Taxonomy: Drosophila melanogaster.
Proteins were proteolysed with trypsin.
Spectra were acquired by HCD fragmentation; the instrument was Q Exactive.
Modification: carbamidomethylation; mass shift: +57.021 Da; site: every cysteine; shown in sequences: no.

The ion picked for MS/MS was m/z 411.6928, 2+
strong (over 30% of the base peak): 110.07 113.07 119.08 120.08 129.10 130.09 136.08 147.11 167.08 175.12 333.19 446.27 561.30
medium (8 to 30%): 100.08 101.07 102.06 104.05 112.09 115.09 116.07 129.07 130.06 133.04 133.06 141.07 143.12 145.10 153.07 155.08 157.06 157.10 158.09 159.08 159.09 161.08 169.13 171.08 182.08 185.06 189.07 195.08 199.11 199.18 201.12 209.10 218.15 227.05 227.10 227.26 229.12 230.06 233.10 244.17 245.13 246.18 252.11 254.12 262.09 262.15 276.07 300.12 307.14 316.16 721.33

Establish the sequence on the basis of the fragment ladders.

The precursor is at m/z 411.6928, its charge is 2+, and its neutral mass is 821.371 Da.

The y series goes from the C-terminus, and its starting value is water plus a proton (19.018):
y1 175.12: +156.10 = R
y2 262.15: +87.03 = S
y3 333.19: +71.04 = A
y4 446.27: +113.08 = L/I
y5 561.30: +115.03 = D
y6 721.33: +160.03 = C(+57.02)
Gap from the last y ion to MH+: 101.05 = T

Calculated mass 821.370 Da; matched peptide TCDIASR. Caveat: nothing in these steps tells L from I.

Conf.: near certain, 99%
Fragment assignments:
| m/z | ion |
|---|---|
| 175.12 | y1+ |
| 262.15 | y2+ |
| 333.19 | y3+ |
| 446.27 | y4+ |
| 561.30 | y5+ |
| 721.33 | y6+ |
| 262.09 | b2+ |
| 158.09 | y1-NH3+ |
| 245.13 | y2-NH3+ |
| 316.16 | y3-NH3+ |
| 112.09 | immonium R-NH3 |
| 133.04 | immonium C(cam) |